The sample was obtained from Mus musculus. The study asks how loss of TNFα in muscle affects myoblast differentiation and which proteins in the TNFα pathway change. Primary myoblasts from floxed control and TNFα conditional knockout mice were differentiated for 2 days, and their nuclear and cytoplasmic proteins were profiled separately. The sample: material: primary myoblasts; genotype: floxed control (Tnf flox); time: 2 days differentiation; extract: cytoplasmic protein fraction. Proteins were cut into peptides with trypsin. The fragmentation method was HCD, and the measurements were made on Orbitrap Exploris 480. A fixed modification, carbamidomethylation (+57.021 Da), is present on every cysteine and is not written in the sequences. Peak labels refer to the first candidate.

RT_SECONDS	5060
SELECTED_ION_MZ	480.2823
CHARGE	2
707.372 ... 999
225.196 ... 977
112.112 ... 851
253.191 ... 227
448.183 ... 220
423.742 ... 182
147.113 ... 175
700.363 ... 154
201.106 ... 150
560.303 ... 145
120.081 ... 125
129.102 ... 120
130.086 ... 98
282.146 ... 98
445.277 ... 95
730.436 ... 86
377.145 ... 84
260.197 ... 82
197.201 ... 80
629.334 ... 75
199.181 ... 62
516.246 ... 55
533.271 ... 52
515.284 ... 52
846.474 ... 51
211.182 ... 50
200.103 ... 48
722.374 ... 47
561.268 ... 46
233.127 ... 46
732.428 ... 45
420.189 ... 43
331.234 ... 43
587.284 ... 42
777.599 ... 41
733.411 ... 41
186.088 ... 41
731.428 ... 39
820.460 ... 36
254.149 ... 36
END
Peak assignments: 147.113 y1 +K, 260.197 y2 +I, 331.234 y3 +A, 445.277 y4 +N, 560.303 y5 +D, 707.372 y6 +F, 820.460 y7 +L, 253.191 b2 +[+26.0157]-IL, 515.284 b4 +FD, 629.334 b5 +N, 700.363 b6 +A, 129.102 y1-H2O, 130.086 y1-NH3, 112.112 a1, 225.196 a2, 186.088 internal NA, 377.145 internal FDN, 448.183 internal FDNA, 120.081 imm F
Peptide matches:
- [+26.0157]-ILFDNAIK, probability 70%
Measured neutral mass: 958.550 Da